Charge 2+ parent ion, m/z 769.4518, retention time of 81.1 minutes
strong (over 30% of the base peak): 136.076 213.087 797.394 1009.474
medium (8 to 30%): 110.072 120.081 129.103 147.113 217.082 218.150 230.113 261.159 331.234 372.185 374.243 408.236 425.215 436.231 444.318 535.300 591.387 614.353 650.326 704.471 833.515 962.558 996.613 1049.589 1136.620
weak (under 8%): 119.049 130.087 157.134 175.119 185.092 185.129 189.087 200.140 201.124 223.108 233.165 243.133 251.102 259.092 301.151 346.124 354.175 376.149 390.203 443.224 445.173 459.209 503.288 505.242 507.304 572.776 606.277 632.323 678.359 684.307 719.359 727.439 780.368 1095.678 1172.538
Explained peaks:
* 147.113 = y1
* 614.353 = y6
* 129.103 = y1-H2O
* 996.613 = y10
* 372.185 = b5
* 230.113 = b3
* 425.215 = b6-H2O
* 443.224 = b6
* 130.087 = y1-NH3
* 354.175 = b5-H2O
* 727.439 = y7
* 301.151 = b4
* 1095.678 = y11
Best hit: TGAAAAVGLVLPELAGK
Assignment confidence: highly likely
Modifications: none
Monoisotopic mass: 1536.8875 Da
Matched intensity: 16%
Observed mass: 1536.889 Da
Probably co-isolated: IANHVDFPDYSSEELFIIAK/3 at m/z 770.06, with b2 185.129, y2 218.150, y3 331.234, b4 436.231, y4 444.318, b5 535.300, y5 591.387, b6 650.326, y6 704.471, b7 797.394, y7 833.515, y8 962.558, b9 1009.474, y9 1049.589, y10 1136.620, b10 1172.538

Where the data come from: Protease used: trypsin. Measured on Q Exactive HF-X (HCD).